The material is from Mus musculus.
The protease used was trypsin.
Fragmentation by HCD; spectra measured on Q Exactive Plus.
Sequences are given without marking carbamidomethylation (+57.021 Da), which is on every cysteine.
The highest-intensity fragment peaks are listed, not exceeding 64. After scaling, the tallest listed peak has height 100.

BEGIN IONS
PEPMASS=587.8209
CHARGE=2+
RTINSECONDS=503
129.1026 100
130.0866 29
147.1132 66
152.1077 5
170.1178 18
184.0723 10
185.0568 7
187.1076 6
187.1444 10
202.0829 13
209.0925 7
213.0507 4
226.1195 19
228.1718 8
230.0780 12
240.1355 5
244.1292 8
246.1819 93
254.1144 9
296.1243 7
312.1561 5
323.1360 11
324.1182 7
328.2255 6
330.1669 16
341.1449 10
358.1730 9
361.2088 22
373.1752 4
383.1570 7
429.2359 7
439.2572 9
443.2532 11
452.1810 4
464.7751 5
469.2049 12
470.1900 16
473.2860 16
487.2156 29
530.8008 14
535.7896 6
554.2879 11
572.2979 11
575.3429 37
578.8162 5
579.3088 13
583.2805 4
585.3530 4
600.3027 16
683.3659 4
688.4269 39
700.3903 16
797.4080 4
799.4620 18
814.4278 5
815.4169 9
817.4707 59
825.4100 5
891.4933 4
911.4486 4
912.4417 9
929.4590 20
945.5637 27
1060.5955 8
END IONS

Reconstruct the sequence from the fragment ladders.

Given a precursor m/z of 587.8209 and a charge of 2+, the neutral mass equals 1173.627 Da.

The y ladder begins at 19.018 (water plus a proton) and is read from the C-terminus:
y1 147.1132: +128.0954 = K
y2 246.1819: +99.0687 = V
y3 361.2088: +115.0269 = D
y? 575.3429: +214.1341 = a gap that may be L/I + T (this step gives no order)
y? 688.4269: +113.0840 = L/I
y? 817.4707: +129.0438 = E
y? 945.5637: +128.0930 = K
y? 1060.5955: +115.0318 = D
Gap from the last y ion to MH+: 114.04 = N

b-ion ladder, read starting at the N-terminus, from a single proton (1.007):
b2 230.0780: +229.0707 = a gap that may be D + N (this step gives no order)
b3 358.1730: +128.0950 = K
b4 487.2156: +129.0426 = E
b5 600.3027: +113.0871 = L/I
b? 814.4278: +214.1251 = a gap that may be L/I + T (this step gives no order)
b? 929.4590: +115.0312 = D
From the last b ion to the whole peptide (MH+, less water): 227.16 = a gap that may be K + V (this step gives no order)

Reading, N- to C-terminus: NDKEL[gap 214.1251]DVK (unresolved stretches are given as masses). L is written for L/I.

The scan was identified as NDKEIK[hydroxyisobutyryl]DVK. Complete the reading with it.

- K[hydroxyisobutyryl]: calculated 214.132, observed 214.1251
Total: 1173.624 Da calculated, 1173.627 Da from the precursor.

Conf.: probable
Interpreted peaks: y1-H2O 129.1026, y1-NH3 130.0866, y1 147.1132, a2 202.0829, b2-NH3 213.0507, y2-H2O 228.1718, b2 230.0780, DK internal 244.1292, y2 246.1819, IK[hydroxyisobutyryl] internal 328.2255, K[hydroxyisobutyryl]D internal 330.1669, b3-NH3 341.1449, b3 358.1730, y3 361.2088, DKE internal 373.1752, K[hydroxyisobutyryl]DV internal 429.2359, IK[hydroxyisobutyryl]D internal 443.2532, y7-NH3(2+) 464.7751, b4-H2O 469.2049, b4-NH3 470.1900, y7(2+) 473.2860, b4 487.2156, y8(2+) 530.8008, EIK[hydroxyisobutyryl]D internal 572.2979, y4 575.3429, p-H2O(2+) 578.8162, p-NH3(2+) 579.3088, b5 600.3027, y5 688.4269, b6-NH3 797.4080, y6-H2O 799.4620, b6 814.4278, y6 817.4707, b7-H2O 911.4486, b7-NH3 912.4417, b7 929.4590, y7 945.5637, y8 1060.5955